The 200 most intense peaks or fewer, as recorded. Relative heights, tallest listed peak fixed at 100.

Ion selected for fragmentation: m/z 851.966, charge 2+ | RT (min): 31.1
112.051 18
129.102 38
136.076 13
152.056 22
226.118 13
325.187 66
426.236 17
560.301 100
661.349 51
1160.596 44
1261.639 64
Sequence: GVSVVTGETVITPTQSK (confidence 0.90)
Molecular formula: C73H127N19O27
Cleavages seen: 4 of 16
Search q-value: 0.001
Protein: Glutaminase (glsA, Q9KUR1)
Species: Vibrio cholerae
Observed mass: 1701.917 Da
Order not shown by the fragments: G1-V5, G7-I11, P13-K17
Ion assignments: 129.102 = a2, 226.118 = b3-H2O, 325.187 = b4-H2O, 560.301 = y5, 661.349 = y6, 1160.596 = y11, 1261.639 = y12

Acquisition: The material is from Vibrio cholerae O1 biovar El Tor str. N16961. Sample conditions: material: cell lysate immunoprecipitate; genotype: wild type with SPA-tagged vcdP over-expression plasmid; treatment: anti-FLAG pull-down; medium: LB; time: mid-log phase. The protease used was trypsin. Run on Q Exactive Plus, fragmented with HCD.